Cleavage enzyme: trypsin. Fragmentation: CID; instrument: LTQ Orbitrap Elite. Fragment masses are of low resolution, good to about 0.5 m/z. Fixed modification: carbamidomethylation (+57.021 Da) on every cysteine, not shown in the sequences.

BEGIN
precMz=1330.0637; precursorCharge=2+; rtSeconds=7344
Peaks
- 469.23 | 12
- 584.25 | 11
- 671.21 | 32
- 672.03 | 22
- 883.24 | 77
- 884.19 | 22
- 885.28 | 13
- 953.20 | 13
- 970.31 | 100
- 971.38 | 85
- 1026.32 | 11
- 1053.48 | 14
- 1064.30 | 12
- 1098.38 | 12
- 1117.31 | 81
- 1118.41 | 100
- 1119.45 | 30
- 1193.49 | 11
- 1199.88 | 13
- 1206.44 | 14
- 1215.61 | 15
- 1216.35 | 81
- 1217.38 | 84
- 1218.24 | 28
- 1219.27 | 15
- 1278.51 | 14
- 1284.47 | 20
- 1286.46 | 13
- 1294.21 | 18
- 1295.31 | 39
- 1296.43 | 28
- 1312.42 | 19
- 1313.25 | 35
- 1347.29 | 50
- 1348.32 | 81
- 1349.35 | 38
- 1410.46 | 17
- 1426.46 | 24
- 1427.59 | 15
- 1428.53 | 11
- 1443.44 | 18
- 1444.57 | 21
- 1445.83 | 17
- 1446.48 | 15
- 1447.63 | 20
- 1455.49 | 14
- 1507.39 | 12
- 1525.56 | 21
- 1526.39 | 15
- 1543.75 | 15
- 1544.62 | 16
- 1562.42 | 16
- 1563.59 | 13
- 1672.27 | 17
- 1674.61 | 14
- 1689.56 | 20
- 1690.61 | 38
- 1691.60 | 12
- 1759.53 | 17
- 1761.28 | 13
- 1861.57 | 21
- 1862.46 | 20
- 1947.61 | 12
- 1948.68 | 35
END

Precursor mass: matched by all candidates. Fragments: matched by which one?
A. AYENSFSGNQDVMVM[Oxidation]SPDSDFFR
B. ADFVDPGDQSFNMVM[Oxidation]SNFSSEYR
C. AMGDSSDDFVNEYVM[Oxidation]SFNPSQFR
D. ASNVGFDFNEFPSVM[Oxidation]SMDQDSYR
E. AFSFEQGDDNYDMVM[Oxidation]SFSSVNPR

Answer A: AYENSFSGNQDVMVM[Oxidation]SPDSDFFR.

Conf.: 0.99
Assignments:
mz,ion
970.31,y8+
1216.35,y10+
1117.31,y9+
883.24,y7+
1347.29,y11+
671.21,y5+
1426.46,b13-NH3+
884.19,y7+ 13C
1525.56,b14-NH3+
1689.56,y14+ or b15+
1312.42,b12+
1443.44,b13+
1759.53,b16-NH3+
1526.39,b14-NH3+ 13C
1427.59,b13-NH3+ 13C
1446.48,y12+
953.20,b9-NH3+
1098.38,b10+
1947.61,y17+
469.23,y3+
584.25,y4+